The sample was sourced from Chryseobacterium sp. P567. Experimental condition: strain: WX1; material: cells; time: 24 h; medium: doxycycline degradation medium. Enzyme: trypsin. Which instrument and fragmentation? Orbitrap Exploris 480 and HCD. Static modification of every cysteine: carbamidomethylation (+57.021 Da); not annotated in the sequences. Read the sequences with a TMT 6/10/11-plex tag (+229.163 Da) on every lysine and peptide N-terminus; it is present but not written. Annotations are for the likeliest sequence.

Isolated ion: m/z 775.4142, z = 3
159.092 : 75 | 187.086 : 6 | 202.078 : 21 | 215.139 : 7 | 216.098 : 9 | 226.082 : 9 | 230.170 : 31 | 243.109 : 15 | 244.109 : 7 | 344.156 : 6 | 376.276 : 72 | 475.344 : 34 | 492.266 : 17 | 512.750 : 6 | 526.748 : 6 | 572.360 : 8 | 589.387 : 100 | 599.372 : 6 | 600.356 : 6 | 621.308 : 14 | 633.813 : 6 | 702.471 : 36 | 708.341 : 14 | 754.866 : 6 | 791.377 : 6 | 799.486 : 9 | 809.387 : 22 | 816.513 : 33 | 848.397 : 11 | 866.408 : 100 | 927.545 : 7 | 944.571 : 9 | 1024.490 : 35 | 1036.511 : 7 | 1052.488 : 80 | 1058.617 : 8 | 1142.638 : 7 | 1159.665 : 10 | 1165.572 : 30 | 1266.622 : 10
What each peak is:
y1: 376.276
y2: 475.344
y3: 589.387
y4: 702.471
y5: 816.513
y6: 944.571
y7: 1058.617
y8: 1159.665
b2: 492.266
b3: 621.308
b4: 708.341
b5: 809.387
b6: 866.408
b7: 1052.488
b8: 1165.572
b9: 1266.622
y3-NH3: 572.360
y5-NH3: 799.486
y6-NH3: 927.545
y8-NH3: 1142.638
b5-H2O: 791.377
b6-H2O: 848.397
a7: 1024.490
internal-IT: 215.139
internal-TN: 216.098
internal-NQ: 243.109
internal-GW: 244.109
internal-TNQ: 344.156
imm. W: 159.092
tag ion: 230.170
Proposed peptides:
- FDESTGWITNQNINVK [99%]
Elemental formula: C98[13C]8H164N24[15N]2O32; Calculated monoisotopic mass: 2323.2214 Da; Precursor mass error: -0.3 ppm; Matched intensity: 91%; Protein match: Uncharacterized protein (EU348_03895, A0A411DJ26); Position in protein: 303-318; Measured neutral mass: 2323.221 Da; Order not shown by the fragments: F1-D2